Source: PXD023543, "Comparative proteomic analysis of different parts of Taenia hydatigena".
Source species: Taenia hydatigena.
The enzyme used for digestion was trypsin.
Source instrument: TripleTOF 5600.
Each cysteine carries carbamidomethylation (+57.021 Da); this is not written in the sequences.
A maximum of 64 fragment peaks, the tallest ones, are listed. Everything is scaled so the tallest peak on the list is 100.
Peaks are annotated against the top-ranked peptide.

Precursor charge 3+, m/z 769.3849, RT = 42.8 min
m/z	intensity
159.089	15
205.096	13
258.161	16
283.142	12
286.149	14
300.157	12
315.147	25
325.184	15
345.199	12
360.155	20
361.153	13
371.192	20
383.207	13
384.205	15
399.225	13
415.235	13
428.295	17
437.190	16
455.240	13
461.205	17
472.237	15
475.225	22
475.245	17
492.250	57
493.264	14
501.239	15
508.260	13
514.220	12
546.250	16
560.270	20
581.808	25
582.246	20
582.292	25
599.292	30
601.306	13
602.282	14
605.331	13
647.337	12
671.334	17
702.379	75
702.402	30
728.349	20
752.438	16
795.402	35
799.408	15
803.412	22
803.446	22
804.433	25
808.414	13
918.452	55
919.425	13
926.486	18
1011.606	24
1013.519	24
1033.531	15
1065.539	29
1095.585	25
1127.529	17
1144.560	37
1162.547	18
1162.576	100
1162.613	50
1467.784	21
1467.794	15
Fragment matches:
492.250,y4
605.331,y5 +I
702.402,y6 +P
803.446,y7 +T
918.452,y8 +D
1065.539,y9 +F
1162.576,y10 +P
581.808,y10(2+)
599.292,b5
795.402,b7 +PV
1013.519,b9 +FA
1144.560,b10 +M
475.225,y4-NH3
1127.529,b10-NH3
258.161,a2
325.184,int. QPV
360.155,int. PFD
415.235,int. PVFA
461.205,int. PFDT
671.334,int. PFDTPI
159.089,Imm-W
Putative peptide: WVNAQPVFAMPFDTPIPGYR
Conf.: 99%
Molecular formula: C110H156N26O27S
Calculated monoisotopic mass: 2305.1354 Da
Precursor error: -1.1 ppm
Intensity explained: 43%
Bond coverage: 10 of 19
From protein: Alpha-1,4 glucan phosphorylase (TcWFU_002412, A0ABR4QCQ8)
Position in protein: 217-236
Order taken from the database: W1-Q5, P6-V7, F8-A9, P17-R20